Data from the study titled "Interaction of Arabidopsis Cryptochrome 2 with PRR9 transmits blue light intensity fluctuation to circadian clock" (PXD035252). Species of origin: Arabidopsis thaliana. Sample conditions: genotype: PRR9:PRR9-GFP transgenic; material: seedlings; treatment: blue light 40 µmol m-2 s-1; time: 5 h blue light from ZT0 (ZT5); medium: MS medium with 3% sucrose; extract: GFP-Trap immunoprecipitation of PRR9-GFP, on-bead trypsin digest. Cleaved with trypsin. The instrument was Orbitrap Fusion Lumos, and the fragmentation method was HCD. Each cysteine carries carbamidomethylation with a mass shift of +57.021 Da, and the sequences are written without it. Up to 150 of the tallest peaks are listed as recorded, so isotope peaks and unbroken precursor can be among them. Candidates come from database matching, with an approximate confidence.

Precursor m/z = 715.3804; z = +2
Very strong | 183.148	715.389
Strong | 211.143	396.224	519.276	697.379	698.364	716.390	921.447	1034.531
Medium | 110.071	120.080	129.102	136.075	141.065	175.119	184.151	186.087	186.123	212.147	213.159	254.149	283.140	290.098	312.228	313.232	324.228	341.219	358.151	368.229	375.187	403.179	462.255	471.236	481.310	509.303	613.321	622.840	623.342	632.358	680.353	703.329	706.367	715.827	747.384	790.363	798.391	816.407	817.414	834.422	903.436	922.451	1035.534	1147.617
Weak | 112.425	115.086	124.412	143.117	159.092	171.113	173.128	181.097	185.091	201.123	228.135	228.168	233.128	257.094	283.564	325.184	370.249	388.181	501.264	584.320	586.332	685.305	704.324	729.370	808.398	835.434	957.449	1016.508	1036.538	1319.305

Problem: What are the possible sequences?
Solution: GGAPIISSDIGKDSL
ID confidence: 0.99

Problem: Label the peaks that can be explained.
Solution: b3 (186.087); y2-H2O (201.123); b4 (283.140); internal SSD (290.098); internal PII (324.228); a5 (368.229); internal GKDS (388.181); b5 (396.224); internal ISSD (403.179); y4 (462.255); a6 (481.310); y5-H2O (501.264); b6 (509.303); y5 (519.276); internal PIISSD (613.321); y12++ (622.840); y12++ iso1 (623.342); y6 (632.358); precursor-H2O++ (706.367); y7-H2O (729.370); y7 (747.384); b9 (798.391); y8-H2O (816.407); y8-H2O iso1 (817.414); y8 (834.422); y9-H2O (903.436); y9 (921.447); y9 iso1 (922.451); y10-H2O (1016.508); y10 (1034.531); y10 iso1 (1035.534); y10 iso2 (1036.538); y11 (1147.617)

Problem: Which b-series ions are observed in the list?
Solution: b3, b4, b5, b6 and b9.

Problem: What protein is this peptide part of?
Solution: Uncharacterized protein (AXX17_At3g44550, A0A178V8C7), residues 949 to 963; number of other genes with the same peptide: 5.

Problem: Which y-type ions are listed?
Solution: y4, y5, y6, y7, y8, y9, y10, y11 and y12.

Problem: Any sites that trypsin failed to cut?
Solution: The peptide has 1, after K12.